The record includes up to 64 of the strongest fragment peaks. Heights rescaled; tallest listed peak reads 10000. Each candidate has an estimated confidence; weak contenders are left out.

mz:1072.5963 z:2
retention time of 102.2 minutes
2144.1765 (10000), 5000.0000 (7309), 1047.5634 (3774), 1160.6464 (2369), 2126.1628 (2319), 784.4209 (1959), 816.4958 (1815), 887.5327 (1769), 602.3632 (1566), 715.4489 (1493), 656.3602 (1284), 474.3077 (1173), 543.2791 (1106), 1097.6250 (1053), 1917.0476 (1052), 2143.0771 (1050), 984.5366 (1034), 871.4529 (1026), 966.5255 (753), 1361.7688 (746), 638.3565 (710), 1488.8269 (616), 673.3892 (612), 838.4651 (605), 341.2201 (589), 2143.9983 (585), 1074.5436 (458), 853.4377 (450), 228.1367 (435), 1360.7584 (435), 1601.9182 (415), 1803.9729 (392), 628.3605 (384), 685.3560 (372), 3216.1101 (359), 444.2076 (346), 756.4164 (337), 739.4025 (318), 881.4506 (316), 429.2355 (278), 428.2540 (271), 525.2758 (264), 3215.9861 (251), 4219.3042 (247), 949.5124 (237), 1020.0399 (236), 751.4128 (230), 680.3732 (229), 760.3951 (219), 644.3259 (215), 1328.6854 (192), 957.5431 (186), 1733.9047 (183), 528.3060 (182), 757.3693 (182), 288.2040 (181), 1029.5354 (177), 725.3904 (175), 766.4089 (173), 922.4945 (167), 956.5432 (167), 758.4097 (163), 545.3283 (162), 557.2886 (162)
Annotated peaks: {"y2": 288.2040, "y4": 474.3077, "y5": 602.3632, "y6": 715.4489, "y7": 816.4958, "y8": 887.5327, "y9": 1047.5634, "y10": 1160.6464, "y12": 1360.7584, "y13": 1488.8269, "y14": 1601.9182, "y16": 1803.9729, "y17": 1917.0476, "b2": 228.1367, "b3": 341.2201, "b4": 428.2540, "b5": 543.2791, "b6": 656.3602, "b7": 784.4209, "b8": 871.4529, "b9": 984.5366, "b10": 1097.6250, "b12": 1328.6854, "y11-18(2+)": 628.3605, "b6-18": 638.3565, "b7-18": 766.4089, "b8-18": 853.4377, "b9-18": 966.5255, "a9": 956.5432, "prec": 2144.1765, "internal ISDL": 429.2355, "internal QISD": 444.2076, "a9 M+1": 957.5431}
Candidates, best first:
1. VQISDLQSLLC(+57.02)ATLQSVLR 0.99
Formula: C92H162N26O30S | Monoisotopic mass: 2143.1671 Da | Precursor mass error: +5.1 ppm | Intensity explained: 67% | Backbone bonds with an ion: 15 of 18 | Residues the ladder does not order: V1-Q2, S16-V17, L18-R19

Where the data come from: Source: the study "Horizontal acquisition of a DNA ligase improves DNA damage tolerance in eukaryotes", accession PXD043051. The sample is from Adineta vaga. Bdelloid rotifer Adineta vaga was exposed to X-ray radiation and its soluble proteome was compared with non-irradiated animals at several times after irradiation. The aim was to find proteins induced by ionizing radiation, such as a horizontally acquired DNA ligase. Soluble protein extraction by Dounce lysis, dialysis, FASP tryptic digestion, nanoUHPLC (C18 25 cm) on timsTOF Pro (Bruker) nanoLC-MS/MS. Sample conditions: material: whole animal soluble protein extract. Digestion: trypsin. Analysis was carried out on timsTOF Pro.